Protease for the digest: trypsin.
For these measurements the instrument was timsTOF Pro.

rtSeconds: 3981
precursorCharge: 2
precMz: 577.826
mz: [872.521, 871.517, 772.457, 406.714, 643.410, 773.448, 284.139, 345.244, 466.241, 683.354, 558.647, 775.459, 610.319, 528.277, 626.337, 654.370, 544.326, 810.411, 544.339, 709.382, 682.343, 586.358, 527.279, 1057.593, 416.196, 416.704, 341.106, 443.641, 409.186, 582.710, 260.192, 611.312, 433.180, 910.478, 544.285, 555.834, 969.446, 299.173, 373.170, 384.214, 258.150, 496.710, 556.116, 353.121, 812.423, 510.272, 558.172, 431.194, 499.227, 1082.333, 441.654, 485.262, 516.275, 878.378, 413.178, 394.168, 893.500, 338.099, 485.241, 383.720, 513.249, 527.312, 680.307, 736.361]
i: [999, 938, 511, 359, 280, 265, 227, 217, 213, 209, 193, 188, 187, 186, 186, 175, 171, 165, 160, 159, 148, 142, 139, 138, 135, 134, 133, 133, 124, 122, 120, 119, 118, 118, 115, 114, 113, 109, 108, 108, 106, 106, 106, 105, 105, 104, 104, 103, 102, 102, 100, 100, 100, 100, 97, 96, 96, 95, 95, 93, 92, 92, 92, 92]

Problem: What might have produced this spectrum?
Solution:
- PWVEVAQVVK | 0.99

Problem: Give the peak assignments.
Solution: 284.139: b2 | 345.244: y3 | 527.312: y5-NH3 | 544.339: y5 | 611.312: b5 | 643.410: y6 | 682.343: b6 | 772.457: y7 | 810.411: b7 | 871.517: y8 | 872.521: y8 iso1 | 1057.593: y9